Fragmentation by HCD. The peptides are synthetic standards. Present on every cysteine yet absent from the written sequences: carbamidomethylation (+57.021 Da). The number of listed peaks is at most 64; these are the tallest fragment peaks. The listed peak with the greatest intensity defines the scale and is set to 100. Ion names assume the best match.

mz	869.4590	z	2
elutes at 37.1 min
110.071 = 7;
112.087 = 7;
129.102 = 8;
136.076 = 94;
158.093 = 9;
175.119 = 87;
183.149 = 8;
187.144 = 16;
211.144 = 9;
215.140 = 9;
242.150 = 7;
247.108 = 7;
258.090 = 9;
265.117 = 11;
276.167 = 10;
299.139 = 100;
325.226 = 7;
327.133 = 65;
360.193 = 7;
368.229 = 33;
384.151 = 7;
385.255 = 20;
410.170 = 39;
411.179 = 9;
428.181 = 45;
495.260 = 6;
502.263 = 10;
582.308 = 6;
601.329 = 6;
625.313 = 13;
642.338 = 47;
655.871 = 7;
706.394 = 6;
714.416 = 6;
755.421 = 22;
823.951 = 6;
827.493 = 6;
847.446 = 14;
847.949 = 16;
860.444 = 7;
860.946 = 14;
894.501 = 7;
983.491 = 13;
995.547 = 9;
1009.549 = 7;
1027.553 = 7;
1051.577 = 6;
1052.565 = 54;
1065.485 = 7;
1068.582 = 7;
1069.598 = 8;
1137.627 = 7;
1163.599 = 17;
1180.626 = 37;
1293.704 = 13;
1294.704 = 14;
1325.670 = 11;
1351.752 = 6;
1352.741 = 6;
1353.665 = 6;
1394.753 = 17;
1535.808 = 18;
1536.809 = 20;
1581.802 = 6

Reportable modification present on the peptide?
None.

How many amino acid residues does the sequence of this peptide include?
14 amino acid residues.

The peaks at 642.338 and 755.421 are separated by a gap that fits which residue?
Observed 113.083, residue mass 113.084, matched to leucine or isoleucine (L/I).

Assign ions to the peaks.
175.119 y1 +R, 385.255 y3 +PL, 642.338 y5 +PC, 755.421 y6 +L, 1069.598 y9 +GTR, 655.871 y11^2+ +LQ, 706.394 y12^2+ +T, 327.133 b2 +YY, 428.181 b3 +T, 983.491 b8, 1353.665 b11 +LPC, 158.093 y1-NH3, 368.229 y3-NH3, 625.313 y5-NH3, 894.501 y7-NH3, 995.547 y8-NH3, 1051.577 y9-H2O, 1052.565 y9-NH3, 1180.626 y10-NH3, 1293.704 y11-NH3, 1394.753 y12-NH3, 410.170 b3-H2O, 299.139 a2, 1325.670 a11, 860.444 precursor-H2O^2+, 860.946 precursor-NH3^2+, 183.149 LP-CO internal, 187.144 TL-CO internal, 211.144 LP internal, 215.140 TL internal, 242.150 LQ internal, 247.108 YT-H2O internal, 258.090 PC internal, 265.117 YT internal, 112.087 Imm-R-NH3, 136.076 Imm-Y, 1294.704 y11-NH3 M+1

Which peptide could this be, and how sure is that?
YYTLQGTRLPCPLR, confident

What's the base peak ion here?
m/z 299.139: a2, the first 2 residues (YY), charge 1+, minus CO.

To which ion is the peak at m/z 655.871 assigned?
Ion: y11^2+. m/z: 655.871. Corresponds to the last 11 residues (LQGTRLPCPLR), charge 2+.

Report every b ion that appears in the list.
b2, b3, b8 and b11.